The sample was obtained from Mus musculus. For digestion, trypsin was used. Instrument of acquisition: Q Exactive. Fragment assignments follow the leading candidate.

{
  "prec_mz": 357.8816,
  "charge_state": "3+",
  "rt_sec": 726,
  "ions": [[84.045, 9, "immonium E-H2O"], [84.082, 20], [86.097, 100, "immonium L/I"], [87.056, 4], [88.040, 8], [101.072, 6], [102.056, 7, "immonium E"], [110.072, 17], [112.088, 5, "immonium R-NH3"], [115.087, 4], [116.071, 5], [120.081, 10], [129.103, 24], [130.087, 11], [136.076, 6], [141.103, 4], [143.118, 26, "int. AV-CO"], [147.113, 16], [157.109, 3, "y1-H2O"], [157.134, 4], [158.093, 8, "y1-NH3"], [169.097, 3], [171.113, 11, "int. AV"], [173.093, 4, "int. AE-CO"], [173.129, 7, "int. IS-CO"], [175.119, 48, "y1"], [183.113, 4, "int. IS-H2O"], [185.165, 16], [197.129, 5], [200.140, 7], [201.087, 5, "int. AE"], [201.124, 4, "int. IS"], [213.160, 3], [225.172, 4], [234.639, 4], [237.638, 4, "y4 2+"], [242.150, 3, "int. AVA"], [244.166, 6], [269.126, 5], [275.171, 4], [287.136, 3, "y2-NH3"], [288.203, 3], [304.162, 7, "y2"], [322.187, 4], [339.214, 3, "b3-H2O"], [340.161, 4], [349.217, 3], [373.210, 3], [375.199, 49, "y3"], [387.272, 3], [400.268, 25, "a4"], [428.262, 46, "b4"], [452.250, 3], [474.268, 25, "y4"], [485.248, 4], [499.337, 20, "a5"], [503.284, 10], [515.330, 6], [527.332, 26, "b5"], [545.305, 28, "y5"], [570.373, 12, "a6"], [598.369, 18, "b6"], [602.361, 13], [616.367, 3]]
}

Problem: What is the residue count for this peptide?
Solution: Residues: 10.

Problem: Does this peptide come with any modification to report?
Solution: No reportable modification.

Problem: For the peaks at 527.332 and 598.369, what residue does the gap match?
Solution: Here the gap is 71.037, a match for alanine (A) with its residue mass of 71.037.

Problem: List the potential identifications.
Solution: RISAVAVAER
Confidence in the match: firm, 99%

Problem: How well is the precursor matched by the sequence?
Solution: From the calculated m/z, 357.8805, an error of +3.1 ppm follows.